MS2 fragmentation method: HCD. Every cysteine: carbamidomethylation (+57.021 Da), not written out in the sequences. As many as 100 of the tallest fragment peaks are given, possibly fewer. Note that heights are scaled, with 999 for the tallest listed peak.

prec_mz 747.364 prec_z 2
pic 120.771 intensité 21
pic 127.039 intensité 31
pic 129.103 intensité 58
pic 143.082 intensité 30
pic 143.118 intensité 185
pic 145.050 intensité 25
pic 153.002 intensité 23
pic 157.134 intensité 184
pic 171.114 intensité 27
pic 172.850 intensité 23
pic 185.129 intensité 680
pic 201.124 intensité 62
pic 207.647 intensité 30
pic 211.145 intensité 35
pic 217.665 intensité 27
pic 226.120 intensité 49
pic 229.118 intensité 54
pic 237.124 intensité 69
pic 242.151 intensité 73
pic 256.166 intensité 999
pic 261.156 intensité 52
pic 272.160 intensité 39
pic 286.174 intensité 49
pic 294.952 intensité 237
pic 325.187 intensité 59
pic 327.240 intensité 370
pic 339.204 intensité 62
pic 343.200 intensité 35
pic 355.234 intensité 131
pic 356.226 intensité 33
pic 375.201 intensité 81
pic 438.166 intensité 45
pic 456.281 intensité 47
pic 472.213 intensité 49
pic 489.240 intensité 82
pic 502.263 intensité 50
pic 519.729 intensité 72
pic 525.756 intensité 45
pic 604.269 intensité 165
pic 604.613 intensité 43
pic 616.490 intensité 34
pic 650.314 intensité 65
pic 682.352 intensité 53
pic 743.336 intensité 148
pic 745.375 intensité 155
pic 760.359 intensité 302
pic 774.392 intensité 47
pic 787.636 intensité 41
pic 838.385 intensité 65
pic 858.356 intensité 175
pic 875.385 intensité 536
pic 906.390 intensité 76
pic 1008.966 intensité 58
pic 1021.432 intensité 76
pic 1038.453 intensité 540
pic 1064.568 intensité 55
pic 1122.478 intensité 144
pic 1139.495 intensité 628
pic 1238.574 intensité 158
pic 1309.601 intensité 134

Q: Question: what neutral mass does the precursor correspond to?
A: Applying (m/z − 1.00728) × 2 yields 1492.713 Da.

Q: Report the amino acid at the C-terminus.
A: Asparagine, N.

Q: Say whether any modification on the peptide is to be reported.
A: Yes, this peptide carries deamidation on N7.

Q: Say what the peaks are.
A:
  143.082 internal-AA
  143.118 internal-AV-CO
  157.134 a2
  171.114 internal-AV
  185.129 b2
  201.124 internal-VT
  242.151 internal-AAV
  256.166 b3
  261.156 y2
  272.160 internal-AVT
  327.240 a4
  343.200 internal-AAVT
  355.234 b4
  375.201 y3
  456.281 b5
  472.213 y4-NH3
  489.240 y4
  519.729 y9²⁺
  604.269 y5
  743.336 y7-NH3
  760.359 y7
  858.356 y8-NH3
  875.385 y8
  1021.432 y9-NH3
  1038.453 y9
  1122.478 y10-NH3
  1139.495 y10
  1238.574 y11
  1309.601 y12

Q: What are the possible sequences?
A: LAAVTYN[+0.9840]GVDNNKN - very strong, 99%

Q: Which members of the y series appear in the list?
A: y2, y3, y4, y5, y7, y8, y9, y10, y11 and y12.

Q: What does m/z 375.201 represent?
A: At m/z 375.201 the ion is y3, which denotes the last 3 residues (NKN), charge 1+.